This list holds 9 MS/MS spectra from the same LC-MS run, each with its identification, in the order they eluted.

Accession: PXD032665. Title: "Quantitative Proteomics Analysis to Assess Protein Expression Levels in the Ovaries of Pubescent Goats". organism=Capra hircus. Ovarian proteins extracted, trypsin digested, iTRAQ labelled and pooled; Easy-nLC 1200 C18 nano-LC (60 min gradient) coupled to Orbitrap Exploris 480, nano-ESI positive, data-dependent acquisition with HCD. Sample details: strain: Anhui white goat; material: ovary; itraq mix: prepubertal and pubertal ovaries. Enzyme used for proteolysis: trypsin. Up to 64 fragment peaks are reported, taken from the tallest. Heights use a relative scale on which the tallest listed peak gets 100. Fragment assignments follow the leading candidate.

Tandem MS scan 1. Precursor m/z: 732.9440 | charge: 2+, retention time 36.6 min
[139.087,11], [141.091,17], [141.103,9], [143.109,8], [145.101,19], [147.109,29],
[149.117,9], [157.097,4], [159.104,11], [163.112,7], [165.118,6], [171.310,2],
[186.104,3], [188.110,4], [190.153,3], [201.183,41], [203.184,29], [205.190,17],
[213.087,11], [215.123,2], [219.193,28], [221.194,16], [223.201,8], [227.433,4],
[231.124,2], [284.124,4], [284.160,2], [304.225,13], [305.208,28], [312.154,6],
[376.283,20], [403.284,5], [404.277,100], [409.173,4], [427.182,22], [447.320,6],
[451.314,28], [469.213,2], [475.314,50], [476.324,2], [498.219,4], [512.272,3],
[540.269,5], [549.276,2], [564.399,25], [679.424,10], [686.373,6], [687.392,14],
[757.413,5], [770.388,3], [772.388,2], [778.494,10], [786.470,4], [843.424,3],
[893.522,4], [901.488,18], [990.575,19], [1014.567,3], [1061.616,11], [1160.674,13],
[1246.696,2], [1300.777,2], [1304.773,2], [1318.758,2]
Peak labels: 451.314: y1; 564.399: y2; 679.424: y3; 778.494: y4; 893.522: y5; 990.575: y6; 1061.616: y7; 404.277: b1; 475.314: b2; 687.392: b4; 786.470: b5; 901.488: b6; 1014.567: b7; 376.283: a1; 447.320: a2; 213.087: int. PD; 284.124: int. APD; 312.154: int. PDV; 427.182: int. PDVD; 305.208: tag ion
Candidates:
1. [iTRAQ8plex]-VAPDVDLK[iTRAQ8plex], 0.99
PTMs: an iTRAQ 8-plex tag on the N-terminus and an iTRAQ 8-plex tag on K8

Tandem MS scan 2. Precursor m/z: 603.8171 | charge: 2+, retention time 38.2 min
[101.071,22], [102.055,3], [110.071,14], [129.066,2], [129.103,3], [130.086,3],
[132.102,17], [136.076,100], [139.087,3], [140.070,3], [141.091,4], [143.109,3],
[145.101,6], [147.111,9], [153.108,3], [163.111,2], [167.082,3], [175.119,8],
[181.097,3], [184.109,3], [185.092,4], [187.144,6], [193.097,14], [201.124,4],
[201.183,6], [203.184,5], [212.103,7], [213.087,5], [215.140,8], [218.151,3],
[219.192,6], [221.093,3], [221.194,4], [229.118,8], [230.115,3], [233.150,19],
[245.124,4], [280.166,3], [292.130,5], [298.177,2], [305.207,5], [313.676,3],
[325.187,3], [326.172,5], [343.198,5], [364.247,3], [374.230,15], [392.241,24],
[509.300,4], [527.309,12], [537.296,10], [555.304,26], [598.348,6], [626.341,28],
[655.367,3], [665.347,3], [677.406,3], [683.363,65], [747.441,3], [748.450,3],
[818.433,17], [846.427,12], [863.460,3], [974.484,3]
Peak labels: 132.102: y1; 233.150: y2; 392.241: b1; 555.304: b2; 626.341: b3; 683.363: b4; 846.427: b5; 974.484: b6; 215.140: y2-H2O; 343.198: y3-H2O; 537.296: b2-H2O; 665.347: b4-H2O; 364.247: a1; 527.309: a2; 598.348: a3; 655.367: a4; 818.433: a5; 129.066: int. AG; 193.097: int. GY-CO; 212.103: int. QT-H2O; 221.093: int. GY; 230.115: int. QT; 292.130: int. YQ; 101.071: imm(Q); 136.076: imm(Y)
Candidates:
1. [iTRAQ8plex]-SYAGYQTL, 0.99
PTMs: an iTRAQ 8-plex tag on the N-terminus

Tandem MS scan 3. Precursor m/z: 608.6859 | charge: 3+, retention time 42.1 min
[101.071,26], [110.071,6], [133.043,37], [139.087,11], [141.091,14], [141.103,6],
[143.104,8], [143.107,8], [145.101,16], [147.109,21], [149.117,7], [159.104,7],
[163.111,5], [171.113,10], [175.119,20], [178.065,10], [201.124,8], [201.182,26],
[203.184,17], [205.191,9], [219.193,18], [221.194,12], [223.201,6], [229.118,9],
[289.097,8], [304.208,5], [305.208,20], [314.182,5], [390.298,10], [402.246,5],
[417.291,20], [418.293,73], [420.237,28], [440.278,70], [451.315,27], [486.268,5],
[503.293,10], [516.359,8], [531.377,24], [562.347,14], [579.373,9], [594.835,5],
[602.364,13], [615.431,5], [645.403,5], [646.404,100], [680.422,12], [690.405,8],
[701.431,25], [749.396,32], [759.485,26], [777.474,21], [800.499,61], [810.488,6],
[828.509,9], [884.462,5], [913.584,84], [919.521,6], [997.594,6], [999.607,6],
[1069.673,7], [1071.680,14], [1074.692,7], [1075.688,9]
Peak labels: 451.315: y1; 579.373: y2; 680.422: y3; 777.474: y4; 418.293: b1; 531.377: b2; 646.404: b3; 759.485: b4; 919.521: b5; 562.347: y2-NH3; 390.298: a1; 101.071: imm(Q); 133.043: imm(C(cam)); 305.208: tag ion
Candidates:
1. [iTRAQ8plex]-LIDLC[Carbamidomethyl]QPTQK[iTRAQ8plex], 0.99
PTMs: an iTRAQ 8-plex tag on the N-terminus, carbamidomethylation on C5 and an iTRAQ 8-plex tag on K10

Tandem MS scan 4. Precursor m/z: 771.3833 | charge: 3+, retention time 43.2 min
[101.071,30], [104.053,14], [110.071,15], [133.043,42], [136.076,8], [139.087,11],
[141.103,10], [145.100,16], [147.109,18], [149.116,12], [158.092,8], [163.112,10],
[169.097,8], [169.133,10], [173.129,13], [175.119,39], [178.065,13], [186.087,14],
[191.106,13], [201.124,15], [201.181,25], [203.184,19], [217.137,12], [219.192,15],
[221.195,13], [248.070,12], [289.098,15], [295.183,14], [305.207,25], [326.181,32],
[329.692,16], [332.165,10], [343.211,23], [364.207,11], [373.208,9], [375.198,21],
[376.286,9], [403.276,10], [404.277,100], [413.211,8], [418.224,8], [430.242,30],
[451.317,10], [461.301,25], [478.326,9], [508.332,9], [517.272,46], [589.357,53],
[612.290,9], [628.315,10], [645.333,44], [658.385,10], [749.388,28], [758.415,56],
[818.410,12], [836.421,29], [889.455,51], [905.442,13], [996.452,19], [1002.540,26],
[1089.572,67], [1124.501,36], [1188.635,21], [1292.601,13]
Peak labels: 175.119: y1; 343.211: y3; 430.242: y4; 517.272: y5; 645.333: y6; 758.415: y7; 889.455: y8; 1002.540: y9; 1089.572: y10; 1188.635: y11; 404.277: b1; 461.301: b2; 589.357: b3; 749.388: b4; 836.421: b5; 996.452: b6; 1124.501: b7; 158.092: y1-NH3; 326.181: y3-NH3; 413.211: y4-NH3; 628.315: y6-NH3; 818.410: b5-H2O; 1292.601: b9-H2O; 376.286: a1; 141.103: int. PA-CO; 169.097: int. PA; 173.129: int. SL-CO; 186.087: int. GQ; 201.124: int. SL; 248.070: int. C[Carbamidomethyl]S; 289.098: int. QC[Carbamidomethyl]; 332.165: int. SLM; 101.071: imm(Q); 104.053: imm(M); 133.043: imm(C(cam))
Candidates:
1. [iTRAQ8plex]-VGQC[Carbamidomethyl]SC[Carbamidomethyl]QVSLMLQSSPAR, 0.99
PTMs: an iTRAQ 8-plex tag on the N-terminus, carbamidomethylation on C4 and carbamidomethylation on C6

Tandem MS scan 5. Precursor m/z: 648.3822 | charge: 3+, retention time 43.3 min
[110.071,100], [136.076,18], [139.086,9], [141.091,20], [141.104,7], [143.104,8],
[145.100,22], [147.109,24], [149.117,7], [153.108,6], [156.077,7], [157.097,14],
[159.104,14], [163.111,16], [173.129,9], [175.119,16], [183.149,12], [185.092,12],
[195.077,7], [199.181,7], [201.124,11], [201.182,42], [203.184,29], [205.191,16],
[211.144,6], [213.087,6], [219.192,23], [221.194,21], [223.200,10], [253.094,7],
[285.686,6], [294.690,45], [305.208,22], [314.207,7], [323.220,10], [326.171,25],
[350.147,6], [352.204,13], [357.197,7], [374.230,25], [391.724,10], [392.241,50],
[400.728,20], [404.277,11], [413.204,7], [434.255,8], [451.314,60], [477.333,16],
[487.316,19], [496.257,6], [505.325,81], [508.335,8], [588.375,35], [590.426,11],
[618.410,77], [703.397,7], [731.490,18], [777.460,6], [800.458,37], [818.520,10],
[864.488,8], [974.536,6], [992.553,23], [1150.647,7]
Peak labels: 451.314: y1; 588.375: y2; 294.690: y2++; 703.397: y3; 352.204: y3++; 800.458: y4; 400.728: y4++; 392.241: b1; 505.325: b2; 618.410: b3; 731.490: b4; 818.520: b5; 391.724: y4-H2O++; 487.316: b2-H2O; 477.333: a2; 157.097: int. SP-CO; 183.149: int. PL-CO; 185.092: int. SP; 211.144: int. PL; 213.087: int. DP; 314.207: int. IIS; 110.071: imm(H); 305.208: tag ion
Candidates:
1. [iTRAQ8plex]-SIIISPLDPDHK[iTRAQ8plex], 0.99
PTMs: an iTRAQ 8-plex tag on the N-terminus and an iTRAQ 8-plex tag on K12

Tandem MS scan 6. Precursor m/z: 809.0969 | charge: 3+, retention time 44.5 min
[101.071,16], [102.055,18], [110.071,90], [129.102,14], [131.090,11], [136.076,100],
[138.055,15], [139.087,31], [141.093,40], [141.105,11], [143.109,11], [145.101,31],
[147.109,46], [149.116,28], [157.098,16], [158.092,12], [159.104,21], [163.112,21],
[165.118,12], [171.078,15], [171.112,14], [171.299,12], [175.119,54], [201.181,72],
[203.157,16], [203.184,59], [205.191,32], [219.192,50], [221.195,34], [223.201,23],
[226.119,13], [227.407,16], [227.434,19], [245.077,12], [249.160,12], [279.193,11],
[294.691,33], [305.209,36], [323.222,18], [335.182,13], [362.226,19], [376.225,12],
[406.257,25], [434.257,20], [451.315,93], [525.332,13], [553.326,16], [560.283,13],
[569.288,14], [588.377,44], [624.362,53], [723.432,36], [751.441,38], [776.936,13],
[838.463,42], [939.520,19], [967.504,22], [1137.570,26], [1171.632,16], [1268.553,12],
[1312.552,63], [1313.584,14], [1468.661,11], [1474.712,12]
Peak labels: 451.315: y1; 588.377: y2; 294.691: y2++; 751.441: y3; 376.225: y3++; 1171.632: y7; 406.257: b1; 553.326: b2; 624.362: b3; 723.432: b4; 838.463: b5; 967.504: b6; 1137.570: b8-H2O; 525.332: a2; 102.055: imm(E); 110.071: imm(H); 136.076: imm(Y); 305.209: tag ion
Candidates:
1. [iTRAQ8plex]-TFAVDETSVSGYIYHK[iTRAQ8plex], 0.99
PTMs: an iTRAQ 8-plex tag on the N-terminus and an iTRAQ 8-plex tag on K16

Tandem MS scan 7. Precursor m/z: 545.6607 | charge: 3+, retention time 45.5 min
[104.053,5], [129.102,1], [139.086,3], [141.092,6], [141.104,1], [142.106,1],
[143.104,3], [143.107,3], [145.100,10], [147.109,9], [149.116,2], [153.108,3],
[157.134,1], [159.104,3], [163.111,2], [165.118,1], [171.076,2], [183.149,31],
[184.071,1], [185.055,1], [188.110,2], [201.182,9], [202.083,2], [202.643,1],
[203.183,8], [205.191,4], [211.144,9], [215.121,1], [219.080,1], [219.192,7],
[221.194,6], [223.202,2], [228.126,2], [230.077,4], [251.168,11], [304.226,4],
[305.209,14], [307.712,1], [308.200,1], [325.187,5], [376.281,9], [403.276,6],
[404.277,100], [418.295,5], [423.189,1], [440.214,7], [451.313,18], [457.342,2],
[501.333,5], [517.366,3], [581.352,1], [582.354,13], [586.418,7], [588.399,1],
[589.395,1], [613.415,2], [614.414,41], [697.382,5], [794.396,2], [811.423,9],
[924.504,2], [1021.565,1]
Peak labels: 451.313: y1; 582.354: y2; 697.382: y3; 811.423: y4; 924.504: y5; 1021.565: y6; 404.277: b1; 501.333: b2; 614.414: b3; 794.396: y4-NH3; 376.281: a1; 586.418: a3; 183.149: int. PL-CO; 211.144: int. PL; 230.077: int. ND; 325.187: int. PIN; 440.214: int. PIND; 104.053: imm(M); 305.209: tag ion
Candidates:
1. [iTRAQ8plex]-VPLPINDMK[iTRAQ8plex], 0.99
PTMs: an iTRAQ 8-plex tag on the N-terminus and an iTRAQ 8-plex tag on K9

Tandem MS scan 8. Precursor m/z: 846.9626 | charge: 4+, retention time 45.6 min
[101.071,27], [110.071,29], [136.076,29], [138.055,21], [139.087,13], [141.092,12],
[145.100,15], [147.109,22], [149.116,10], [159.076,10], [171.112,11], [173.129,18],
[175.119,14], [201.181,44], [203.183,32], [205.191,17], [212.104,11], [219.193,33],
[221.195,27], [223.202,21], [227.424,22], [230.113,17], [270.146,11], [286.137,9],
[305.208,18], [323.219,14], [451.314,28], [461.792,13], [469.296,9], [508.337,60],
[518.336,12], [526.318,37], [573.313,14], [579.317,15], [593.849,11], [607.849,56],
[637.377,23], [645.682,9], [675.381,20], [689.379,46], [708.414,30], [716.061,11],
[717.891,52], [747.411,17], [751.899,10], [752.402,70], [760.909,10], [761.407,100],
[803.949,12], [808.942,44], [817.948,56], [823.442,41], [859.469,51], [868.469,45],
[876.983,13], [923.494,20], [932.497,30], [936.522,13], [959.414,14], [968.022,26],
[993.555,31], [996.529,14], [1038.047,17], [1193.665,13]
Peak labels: 451.314: y1; 508.337: y2; 637.377: y3; 708.414: y4; 823.442: y5; 936.522: y6; 993.555: y7; 1193.665: y9; 469.296: b3++; 526.318: b4++; 607.849: b5++; 689.379: b6++; 717.891: b7++; 761.407: b8++; 817.948: b9++; 868.469: b10++; 932.497: b11++; 968.022: b12++; 996.529: b13++; 752.402: b8-H2O++; 808.942: b9-H2O++; 859.469: b10-H2O++; 923.494: b11-H2O++; 1038.047: b14-H2O++; 159.076: int. GT; 171.112: int. LG; 212.104: int. TQ-H2O; 230.113: int. TQ; 286.137: int. GLD; 101.071: imm(Q); 136.076: imm(Y); 305.208: tag ion
Candidates:
1. [iTRAQ8plex]-K[iTRAQ8plex]EANYYGSLTQAGTVSLGLDAEGK[iTRAQ8plex], 0.99
PTMs: an iTRAQ 8-plex tag on the N-terminus, an iTRAQ 8-plex tag on K1 and an iTRAQ 8-plex tag on K24

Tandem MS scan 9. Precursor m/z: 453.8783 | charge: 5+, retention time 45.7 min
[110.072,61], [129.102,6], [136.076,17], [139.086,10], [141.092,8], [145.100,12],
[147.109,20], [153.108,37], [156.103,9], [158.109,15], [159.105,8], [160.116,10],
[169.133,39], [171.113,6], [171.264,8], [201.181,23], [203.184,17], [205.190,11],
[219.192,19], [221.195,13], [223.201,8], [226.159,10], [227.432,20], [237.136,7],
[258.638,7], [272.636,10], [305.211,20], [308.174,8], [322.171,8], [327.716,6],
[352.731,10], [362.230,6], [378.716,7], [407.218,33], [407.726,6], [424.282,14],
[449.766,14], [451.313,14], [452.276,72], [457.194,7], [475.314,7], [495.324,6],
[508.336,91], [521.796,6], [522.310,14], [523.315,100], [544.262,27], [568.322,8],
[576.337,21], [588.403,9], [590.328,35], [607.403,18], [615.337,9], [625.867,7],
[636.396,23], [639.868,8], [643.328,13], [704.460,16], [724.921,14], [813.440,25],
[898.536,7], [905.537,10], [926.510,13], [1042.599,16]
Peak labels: 451.313: y1; 226.159: y1++; 508.336: y2; 607.403: y3; 704.460: y4; 352.731: y4++; 452.276: b1; 523.315: b2; 636.396: b3; 905.537: b6; 1042.599: b7; 521.796: b7++; 590.328: b8++; 639.868: b9++; 724.921: b11++; 898.536: y15-H2O++; 424.282: a1; 495.324: a2; 171.113: int. LG; 544.262: int. PTAHH; 643.328: int. PTAHHV; 110.072: imm(H); 305.211: tag ion
Candidates:
1. [iTRAQ8plex]-FALPTAHHVLGLPVGK[iTRAQ8plex], 0.99
PTMs: an iTRAQ 8-plex tag on the N-terminus and an iTRAQ 8-plex tag on K16